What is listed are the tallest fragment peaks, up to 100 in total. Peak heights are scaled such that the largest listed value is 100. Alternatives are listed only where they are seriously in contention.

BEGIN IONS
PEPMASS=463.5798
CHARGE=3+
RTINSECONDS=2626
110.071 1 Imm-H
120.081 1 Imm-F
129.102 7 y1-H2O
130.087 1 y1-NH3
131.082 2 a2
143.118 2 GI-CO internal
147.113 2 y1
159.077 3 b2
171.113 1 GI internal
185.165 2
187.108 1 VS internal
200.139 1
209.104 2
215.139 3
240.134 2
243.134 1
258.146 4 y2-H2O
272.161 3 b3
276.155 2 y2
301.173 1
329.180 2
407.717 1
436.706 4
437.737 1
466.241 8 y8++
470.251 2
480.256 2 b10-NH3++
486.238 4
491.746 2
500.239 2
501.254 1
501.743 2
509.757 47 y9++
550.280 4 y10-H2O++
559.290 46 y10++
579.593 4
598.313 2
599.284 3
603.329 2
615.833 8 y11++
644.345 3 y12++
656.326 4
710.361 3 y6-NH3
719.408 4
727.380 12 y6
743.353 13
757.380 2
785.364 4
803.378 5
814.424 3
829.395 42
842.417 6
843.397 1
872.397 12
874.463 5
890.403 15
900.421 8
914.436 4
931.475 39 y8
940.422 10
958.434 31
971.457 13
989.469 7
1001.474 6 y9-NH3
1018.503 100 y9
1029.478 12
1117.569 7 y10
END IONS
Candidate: TGIVSGFGRTHEK
Match confidence: 99%
PTMs: none | Elemental formula: C60H97N19O19 | Calculated mass: 1387.7208 Da | Mass error: -2.3 ppm | Matched intensity: 56% | Organism: Mus musculus | Observed mass: 1387.718 Da | Order not fixed by the main ion series: G6-F7, G8-H11

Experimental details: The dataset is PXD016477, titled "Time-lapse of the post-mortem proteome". Origin (species): Mus musculus. Protease for the digest: trypsin. Note that the instrument was Q Exactive.